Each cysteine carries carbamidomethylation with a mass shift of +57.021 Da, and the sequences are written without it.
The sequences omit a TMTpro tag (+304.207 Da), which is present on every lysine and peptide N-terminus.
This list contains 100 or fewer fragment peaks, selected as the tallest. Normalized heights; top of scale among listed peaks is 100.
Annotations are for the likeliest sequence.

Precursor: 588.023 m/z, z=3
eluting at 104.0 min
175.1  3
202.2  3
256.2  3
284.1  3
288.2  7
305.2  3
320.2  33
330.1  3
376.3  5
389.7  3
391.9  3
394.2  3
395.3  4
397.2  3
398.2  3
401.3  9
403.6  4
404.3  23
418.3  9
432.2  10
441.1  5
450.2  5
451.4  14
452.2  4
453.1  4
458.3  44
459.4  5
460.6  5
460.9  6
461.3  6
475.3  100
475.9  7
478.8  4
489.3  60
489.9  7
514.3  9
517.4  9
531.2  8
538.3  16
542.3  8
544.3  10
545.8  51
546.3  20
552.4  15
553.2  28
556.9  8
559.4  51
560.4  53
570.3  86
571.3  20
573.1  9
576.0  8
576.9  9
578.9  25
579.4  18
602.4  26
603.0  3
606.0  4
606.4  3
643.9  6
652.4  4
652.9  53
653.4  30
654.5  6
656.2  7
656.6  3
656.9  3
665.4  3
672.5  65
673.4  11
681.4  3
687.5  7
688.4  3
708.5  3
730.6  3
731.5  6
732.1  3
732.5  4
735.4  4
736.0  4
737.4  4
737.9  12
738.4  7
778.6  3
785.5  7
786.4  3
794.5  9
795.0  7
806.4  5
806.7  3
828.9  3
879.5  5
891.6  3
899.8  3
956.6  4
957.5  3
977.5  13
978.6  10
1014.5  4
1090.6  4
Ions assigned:
175.1,y1 +R
288.2,y2 +L
401.3,y3 +L
458.3,y4 +G
559.4,y5 +T
672.5,y6 +L
785.5,y7 +L
956.6,y10 +GGG
478.8,y10++
552.4,y11++ +F
404.3,b1 +V
432.2,b6++
977.5,b8 +GG
489.3,b8++
1090.6,b9 +L
545.8,b9++
602.4,b10++ +L
652.9,b11++ +T
737.9,b13++ +GL
794.5,b14++ +L
542.3,y5-NH3
544.3,b3-H2O
376.3,a1
459.4,y4 isotope
673.4,y6 isotope
786.4,y7 isotope
957.5,y10 isotope
978.6,b8 isotope
Possible peptides:
1. VTGPFGGGLLTGLLR: 99%
Mods: only the fixed ones
Elemental formula: C75[13C]7H137N19[15N]2O21
Share of listed intensity explained: 42%
Bond coverage: 11 of 14
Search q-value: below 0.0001
Protein's organism: Streptomyces formicae
Measured neutral mass: 1761.047 Da

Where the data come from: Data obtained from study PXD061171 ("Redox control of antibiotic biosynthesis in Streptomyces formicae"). Sample from Streptomyces formicae. Conditions of this sample: material: whole-cell biomass; medium: SFM agar; time: 5 days growth. Protease used: trypsin. For these measurements the instrument was Orbitrap Eclipse and fragmentation was done by CID. Expect fragment mass errors of up to 0.5 m/z.